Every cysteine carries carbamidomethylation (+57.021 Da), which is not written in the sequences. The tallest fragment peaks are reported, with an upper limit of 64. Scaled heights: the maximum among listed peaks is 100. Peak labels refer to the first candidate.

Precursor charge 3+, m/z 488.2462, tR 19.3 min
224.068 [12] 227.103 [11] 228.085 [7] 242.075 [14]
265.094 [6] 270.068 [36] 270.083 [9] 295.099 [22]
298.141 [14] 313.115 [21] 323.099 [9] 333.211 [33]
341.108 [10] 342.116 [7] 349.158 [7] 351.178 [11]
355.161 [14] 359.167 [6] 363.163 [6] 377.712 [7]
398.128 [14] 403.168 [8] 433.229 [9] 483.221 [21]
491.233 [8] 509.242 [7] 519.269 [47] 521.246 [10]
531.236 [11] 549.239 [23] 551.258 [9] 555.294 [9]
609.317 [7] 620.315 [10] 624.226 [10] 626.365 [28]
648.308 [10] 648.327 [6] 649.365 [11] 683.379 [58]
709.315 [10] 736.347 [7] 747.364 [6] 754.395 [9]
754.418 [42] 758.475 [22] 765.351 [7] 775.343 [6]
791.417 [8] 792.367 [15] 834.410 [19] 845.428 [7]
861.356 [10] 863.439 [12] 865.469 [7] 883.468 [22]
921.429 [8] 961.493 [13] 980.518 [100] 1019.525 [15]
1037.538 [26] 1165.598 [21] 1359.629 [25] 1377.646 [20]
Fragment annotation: 333.211 -> y_3+ +SVK; 626.365 -> y_6+ +HGV; 683.379 -> y_7+ +G; 754.418 -> y_8+ +A; 377.712 -> y_8++; 883.468 -> y_9+ +E; 980.518 -> y_10+ +P; 1037.538 -> y_11+ +G; 519.269 -> y_11++; 1165.598 -> y_13+ +GA; 298.141 -> b_3+ +LSN[Ammonia-loss]; 355.161 -> b_4+ +G; 483.221 -> b_6+ +AG; 709.315 -> b_8+ +PE; 865.469 -> y_9-H2O+; 433.229 -> y_9-H2O++; 1019.525 -> y_11-H2O+; 224.068 -> int. SN[Ammonia-loss]G-H2O; 227.103 -> int. PE; 242.075 -> int. SN[Ammonia-loss]G; 313.115 -> int. SN[Ammonia-loss]GA; 351.178 -> int. GHGV; 549.239 -> int. PEAGHG
ID: LSN[Ammonia-loss]GAGPEAGHGVSVK
Match confidence: more likely than not
Neutral mass: 1461.717 Da

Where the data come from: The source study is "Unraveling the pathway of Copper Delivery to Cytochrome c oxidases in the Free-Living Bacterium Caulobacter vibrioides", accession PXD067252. The sample analysed here came from Caulobacter vibrioides NA1000. Sample details: strain: NA1000; material: whole cells. Protein digestion was performed with trypsin. The instrument used was timsTOF Pro.